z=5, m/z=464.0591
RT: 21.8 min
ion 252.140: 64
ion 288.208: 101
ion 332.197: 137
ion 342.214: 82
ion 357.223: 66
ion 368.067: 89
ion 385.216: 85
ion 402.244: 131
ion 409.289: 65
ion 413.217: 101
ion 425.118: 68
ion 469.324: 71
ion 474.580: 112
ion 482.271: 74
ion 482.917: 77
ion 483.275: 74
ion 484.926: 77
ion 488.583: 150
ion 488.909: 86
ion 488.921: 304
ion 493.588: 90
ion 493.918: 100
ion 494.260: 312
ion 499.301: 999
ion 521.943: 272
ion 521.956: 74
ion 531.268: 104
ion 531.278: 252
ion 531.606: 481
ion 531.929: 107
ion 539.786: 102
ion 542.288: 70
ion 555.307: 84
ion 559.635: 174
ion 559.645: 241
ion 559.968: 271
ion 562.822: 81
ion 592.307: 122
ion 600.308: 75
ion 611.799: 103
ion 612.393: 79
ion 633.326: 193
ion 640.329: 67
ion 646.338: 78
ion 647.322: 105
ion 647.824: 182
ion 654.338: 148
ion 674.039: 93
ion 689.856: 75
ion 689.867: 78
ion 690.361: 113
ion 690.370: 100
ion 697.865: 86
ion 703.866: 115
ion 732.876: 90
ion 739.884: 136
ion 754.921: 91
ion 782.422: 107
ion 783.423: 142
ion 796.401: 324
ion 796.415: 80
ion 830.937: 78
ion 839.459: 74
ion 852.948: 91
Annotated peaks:
m/z 499.30: y4
m/z 796.40: b14²⁺
m/z 488.58: b13³⁺
m/z 402.24: y3
m/z 531.27: b14³⁺
m/z 288.21: y2
m/z 852.95: b15²⁺
m/z 385.22: y3-NH3
m/z 562.82: y9²⁺
m/z 612.39: y5
m/z 646.34: b6-NH3
m/z 482.27: y4-NH3
m/z 357.22: internal RLS
Ranking:
1. (ac)-AGKAHRLSAEERDQLLPNLR	0.90
Modifications: acetylation on the N-terminus
Molecular formula: C98H166N34O31
Mass error: +5.7 ppm
Explained intensity: 27%
Bond coverage: 7 of 19
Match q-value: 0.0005
Protein match: Pterin-4-alpha-carbinolamine dehydratase (Pcbd1, P61458)

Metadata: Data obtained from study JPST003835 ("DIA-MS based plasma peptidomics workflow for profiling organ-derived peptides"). The sample derives from Mus musculus. Sample conditions: material: liver; extract: endogenous peptide extract. The peptides were measured without protease digestion. Tandem mass spectra were obtained on timsTOF HT.